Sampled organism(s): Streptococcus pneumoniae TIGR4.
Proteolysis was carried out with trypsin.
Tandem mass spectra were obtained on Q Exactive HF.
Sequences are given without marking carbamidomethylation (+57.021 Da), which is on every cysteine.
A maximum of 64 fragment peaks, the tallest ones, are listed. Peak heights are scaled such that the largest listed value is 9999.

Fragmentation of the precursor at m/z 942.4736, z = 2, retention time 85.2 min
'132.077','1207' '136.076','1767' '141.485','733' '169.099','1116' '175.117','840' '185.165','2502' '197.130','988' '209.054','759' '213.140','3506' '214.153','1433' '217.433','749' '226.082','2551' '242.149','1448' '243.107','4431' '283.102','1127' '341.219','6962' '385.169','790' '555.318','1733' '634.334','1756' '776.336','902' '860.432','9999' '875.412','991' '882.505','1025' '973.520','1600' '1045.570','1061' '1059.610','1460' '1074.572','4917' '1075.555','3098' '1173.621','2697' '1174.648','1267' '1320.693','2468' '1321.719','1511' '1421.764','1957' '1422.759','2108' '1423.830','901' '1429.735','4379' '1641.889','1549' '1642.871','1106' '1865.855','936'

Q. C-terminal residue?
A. Residue: arginine (R).

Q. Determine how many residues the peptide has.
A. It contains 16 residues.

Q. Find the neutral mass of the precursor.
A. Subtract 1.00728 from the m/z and multiply the result by 2: 1882.933 Da.

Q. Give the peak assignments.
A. {"y1 +R": 175.117, "y5": 634.334, "y7 +PE": 860.432, "y8 +I": 973.520, "y9 +T": 1074.572, "y10 +V": 1173.621, "y11 +F": 1320.693, "y12 +T": 1421.764, "b2 +NQ": 243.107, "b2-NH3": 226.082, "b3-NH3": 283.102, "imm. Y": 136.076, "y12+i": 1422.759}

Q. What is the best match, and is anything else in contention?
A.
1. NQGYTFVTIPEMLNTR, probability 99%
Likely co-fragmented peptide: VLQIPDATYEVVHSLAK/2 at m/z 942.02, with b3 341.219, y8 882.505, y9 1045.570, y13 1429.735